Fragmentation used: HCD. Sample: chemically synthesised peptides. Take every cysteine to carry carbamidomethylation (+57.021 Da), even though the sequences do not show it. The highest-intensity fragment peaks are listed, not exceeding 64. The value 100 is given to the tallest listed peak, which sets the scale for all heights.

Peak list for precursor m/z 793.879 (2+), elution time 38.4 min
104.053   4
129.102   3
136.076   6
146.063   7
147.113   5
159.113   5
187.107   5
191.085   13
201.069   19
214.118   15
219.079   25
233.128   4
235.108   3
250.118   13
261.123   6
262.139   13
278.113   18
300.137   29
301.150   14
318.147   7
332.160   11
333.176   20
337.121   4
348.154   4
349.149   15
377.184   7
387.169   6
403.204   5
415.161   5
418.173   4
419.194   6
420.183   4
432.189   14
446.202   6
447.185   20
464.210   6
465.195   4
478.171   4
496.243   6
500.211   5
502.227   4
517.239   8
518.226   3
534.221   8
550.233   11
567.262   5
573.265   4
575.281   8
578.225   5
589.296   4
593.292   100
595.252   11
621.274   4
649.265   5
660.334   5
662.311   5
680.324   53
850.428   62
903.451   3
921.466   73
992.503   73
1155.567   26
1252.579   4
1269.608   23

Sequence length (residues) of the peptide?
It has 15 residues.

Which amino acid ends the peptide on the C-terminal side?
K, that is, lysine.

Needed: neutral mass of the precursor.
1585.743 Da, obtained as 2 × (m/z − 1.00728).

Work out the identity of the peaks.
mz,ion
147.113,y1
262.139,y2
333.176,y3
496.243,y4
593.292,y5
680.324,y6
850.428,y8
921.466,y9
992.503,y10
1155.567,y11
1269.608,y12
219.079,b2
318.147,b3
432.189,b4
595.252,b5
129.102,y1-H2O
575.281,y5-H2O
662.311,y6-H2O
903.451,y9-H2O
1252.579,y12-NH3
201.069,b2-H2O
300.137,b3-H2O
415.161,b4-NH3
578.225,b5-NH3
649.265,b6-NH3
191.085,a2
567.262,a5
159.113,SV-CO internal
187.107,SV internal
214.118,VN internal
233.128,PY-CO internal
235.108,YA internal
250.118,NY-CO internal
261.123,PY internal
278.113,NY internal
301.150,SVN internal
332.160,PYA internal
348.154,SPY internal
349.149,NYA internal
377.184,VNY internal
419.194,SPYA internal
447.185,PYAD internal
464.210,SVNY internal
104.053,imm. M
136.076,imm. Y

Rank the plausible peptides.
MSVNYAAGLSPYADK, probability 0.99

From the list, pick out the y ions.
y1, y2, y3, y4, y5, y6, y8, y9, y10, y11 and y12.

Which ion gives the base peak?
m/z 593.292 represents y5, namely the last 5 residues (PYADK), charge 1+.

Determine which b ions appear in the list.
b2, b3, b4 and b5.